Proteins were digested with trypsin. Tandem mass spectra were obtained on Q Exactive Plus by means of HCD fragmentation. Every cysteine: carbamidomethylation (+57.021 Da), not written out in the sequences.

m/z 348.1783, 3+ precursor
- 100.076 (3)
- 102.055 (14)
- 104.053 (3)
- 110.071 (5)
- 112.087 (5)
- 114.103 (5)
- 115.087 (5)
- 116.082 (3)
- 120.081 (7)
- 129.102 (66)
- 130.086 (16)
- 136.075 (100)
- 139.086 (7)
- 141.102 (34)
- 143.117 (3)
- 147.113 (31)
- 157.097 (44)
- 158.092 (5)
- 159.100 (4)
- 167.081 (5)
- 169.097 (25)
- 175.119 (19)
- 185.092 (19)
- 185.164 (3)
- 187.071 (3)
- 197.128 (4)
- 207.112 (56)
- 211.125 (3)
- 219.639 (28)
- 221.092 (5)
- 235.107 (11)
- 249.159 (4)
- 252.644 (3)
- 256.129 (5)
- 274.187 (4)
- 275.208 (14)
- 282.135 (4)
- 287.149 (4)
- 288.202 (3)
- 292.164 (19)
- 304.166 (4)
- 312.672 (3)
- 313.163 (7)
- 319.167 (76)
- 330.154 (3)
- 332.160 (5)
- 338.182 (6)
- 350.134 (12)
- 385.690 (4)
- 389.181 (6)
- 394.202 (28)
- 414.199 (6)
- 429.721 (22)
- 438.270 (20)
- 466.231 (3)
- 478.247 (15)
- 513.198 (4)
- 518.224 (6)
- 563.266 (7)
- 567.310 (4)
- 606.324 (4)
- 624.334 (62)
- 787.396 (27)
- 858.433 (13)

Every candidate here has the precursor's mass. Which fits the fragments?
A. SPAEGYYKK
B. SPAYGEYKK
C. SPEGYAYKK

B. Matched b and y ions: 11 for A, 14 for B and 8 for C.

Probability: 99%
Peak identities: 136.075 -> immonium Y, 319.167 -> y8^3, 129.102 -> y1-18, 624.334 -> y5, 207.112 -> AY-28 internal, 157.097 -> a2, 141.102 -> PA-28 internal, 147.113 -> y1, 394.202 -> y6^2, 219.639 -> y3^2, 787.396 -> y6, 169.097 -> PA internal, 429.721 -> y7^2, 438.270 -> y3, 185.092 -> b2, 292.164 -> YK internal, 130.086 -> y1-17, 478.247 -> y8^2, 275.208 -> y2, 102.055 -> immonium E, 858.433 -> y7, 350.134 -> YGE internal, 235.107 -> AY internal, 389.181 -> PAYG internal, 518.224 -> PAYGE internal, 256.129 -> b3, 332.160 -> PAY internal, 221.092 -> YG internal, 167.081 -> b2-18, 567.310 -> y4, 606.324 -> y5-18, 513.198 -> YGEY internal, 385.690 -> y6-17^2, 187.071 -> GE internal, 211.125 -> y3-17^2, 312.672 -> y5^2